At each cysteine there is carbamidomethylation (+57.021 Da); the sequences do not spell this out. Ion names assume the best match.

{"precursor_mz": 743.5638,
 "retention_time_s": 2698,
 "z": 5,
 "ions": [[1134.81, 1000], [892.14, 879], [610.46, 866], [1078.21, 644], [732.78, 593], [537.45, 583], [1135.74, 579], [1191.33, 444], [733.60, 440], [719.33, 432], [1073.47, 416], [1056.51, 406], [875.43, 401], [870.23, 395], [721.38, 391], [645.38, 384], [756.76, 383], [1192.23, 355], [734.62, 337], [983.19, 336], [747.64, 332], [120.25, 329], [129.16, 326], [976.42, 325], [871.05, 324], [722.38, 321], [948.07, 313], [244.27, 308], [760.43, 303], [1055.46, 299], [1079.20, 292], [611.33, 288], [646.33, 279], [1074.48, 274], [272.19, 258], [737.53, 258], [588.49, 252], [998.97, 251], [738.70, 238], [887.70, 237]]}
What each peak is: a3 = 244.27, y2 or b3 = 272.19, y10++ = 537.45, y5 = 588.49, y6 = 645.38, b20+++ = 719.33, b21+++ = 756.76, y7 = 760.43, y8 = 875.43, y9 = 976.42, y10-H2O = 1055.46, y10 = 1073.47, y10 isotope = 1074.48, b20++ = 1078.21, b21++ = 1134.81, b22++ = 1191.33
Peptide: TGLEAISNHKETEEKTVSEALLMEPTDDGNTTPR
Estimated probability: 90%
Alternative assignments: none in contention
Mods: none
Protein match: SPARC-like protein 1 (SPARCL1, Q14515)
Order not shown by the fragments: T1-A20, M23-E24, N30-R34

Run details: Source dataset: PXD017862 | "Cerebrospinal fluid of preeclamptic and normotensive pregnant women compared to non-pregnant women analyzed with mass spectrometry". Sample organism: Homo sapiens. Sample conditions: material: cerebrospinal fluid. Proteins were cut into peptides with trypsin. Fragmentation by HCD; spectra measured on Orbitrap Fusion Lumos. Expect fragment mass errors of up to 0.5 m/z.